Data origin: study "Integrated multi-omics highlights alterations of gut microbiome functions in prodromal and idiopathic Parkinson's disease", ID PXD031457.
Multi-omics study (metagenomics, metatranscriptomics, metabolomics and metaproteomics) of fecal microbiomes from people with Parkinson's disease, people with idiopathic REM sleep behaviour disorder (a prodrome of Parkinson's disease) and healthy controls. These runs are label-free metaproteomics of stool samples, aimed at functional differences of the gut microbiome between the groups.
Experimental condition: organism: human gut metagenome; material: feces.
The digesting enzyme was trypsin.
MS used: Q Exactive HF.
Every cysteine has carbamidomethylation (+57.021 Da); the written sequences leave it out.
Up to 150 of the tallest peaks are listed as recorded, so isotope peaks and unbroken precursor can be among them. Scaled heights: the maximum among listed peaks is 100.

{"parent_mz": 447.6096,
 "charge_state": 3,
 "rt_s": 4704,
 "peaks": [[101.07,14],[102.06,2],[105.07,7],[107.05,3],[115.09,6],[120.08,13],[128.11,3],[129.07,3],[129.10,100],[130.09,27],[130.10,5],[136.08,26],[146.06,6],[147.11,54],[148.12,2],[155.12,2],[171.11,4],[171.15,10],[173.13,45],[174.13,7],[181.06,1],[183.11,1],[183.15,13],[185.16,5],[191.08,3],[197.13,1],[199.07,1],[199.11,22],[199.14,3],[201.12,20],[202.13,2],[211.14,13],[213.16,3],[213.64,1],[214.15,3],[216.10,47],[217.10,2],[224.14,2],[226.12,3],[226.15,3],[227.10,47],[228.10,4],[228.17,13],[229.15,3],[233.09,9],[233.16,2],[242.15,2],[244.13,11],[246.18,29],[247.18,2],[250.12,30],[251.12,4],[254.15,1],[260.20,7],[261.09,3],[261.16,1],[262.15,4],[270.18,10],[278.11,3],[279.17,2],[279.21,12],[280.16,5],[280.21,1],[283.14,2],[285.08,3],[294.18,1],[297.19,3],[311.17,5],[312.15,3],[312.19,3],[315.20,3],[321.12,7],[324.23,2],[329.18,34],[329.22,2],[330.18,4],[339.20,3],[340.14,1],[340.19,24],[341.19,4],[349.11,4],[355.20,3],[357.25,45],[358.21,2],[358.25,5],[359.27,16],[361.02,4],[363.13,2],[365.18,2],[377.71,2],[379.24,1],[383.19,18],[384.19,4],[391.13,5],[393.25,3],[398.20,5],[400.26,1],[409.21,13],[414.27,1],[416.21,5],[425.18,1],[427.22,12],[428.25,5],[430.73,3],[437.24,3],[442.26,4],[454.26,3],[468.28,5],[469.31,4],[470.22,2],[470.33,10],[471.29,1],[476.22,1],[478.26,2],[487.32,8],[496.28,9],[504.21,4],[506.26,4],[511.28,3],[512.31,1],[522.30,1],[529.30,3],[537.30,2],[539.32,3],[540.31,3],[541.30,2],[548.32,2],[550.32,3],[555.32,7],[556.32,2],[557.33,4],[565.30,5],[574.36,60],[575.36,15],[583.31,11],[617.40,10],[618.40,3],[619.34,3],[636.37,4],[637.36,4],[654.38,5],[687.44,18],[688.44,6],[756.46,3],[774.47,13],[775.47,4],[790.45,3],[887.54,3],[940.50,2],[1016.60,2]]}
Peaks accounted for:
147.11,y1 +K
246.18,y2 +V
359.27,y3 +I
487.32,y4 +Q
574.36,y5 +S
687.44,y6 +L
774.47,y7 +S
1016.60,y9 +EL
557.33,y10²⁺ +P
228.17,b2 +VK
454.26,b4 +PE
654.38,b6 +LS
548.32,b10²⁺
129.10,y1-H2O
130.09,y1-NH3
229.15,y2-NH3
469.31,y4-H2O
279.17,y5-NH3²⁺
756.46,y7-H2O
211.14,b2-NH3
437.24,b4-NH3
550.32,b5-NH3
636.37,b6-H2O
637.36,b6-NH3
539.32,b10-H2O²⁺
311.17,internal LSQ-H2O
329.18,internal LSQ
340.19,internal PEL
355.20,internal KPE
416.21,internal SLSQ
427.22,internal PELS
442.26,internal LSQI
468.28,internal KPEL
101.07,Imm-Q
102.06,Imm-E
130.10,y1-H2O M+1
148.12,y1 M+1
247.18,y2 M+1
330.18,internal LSQ M+1
341.19,internal PEL M+1
575.36,y5 M+1
688.44,y6 M+1
775.47,y7 M+1
Putative peptide: VKPELSLSQIVK
ID confidence: 99%
Mods: none; Error: -0.4 ppm; Matched intensity: 44%; Measured neutral mass: 1339.807 Da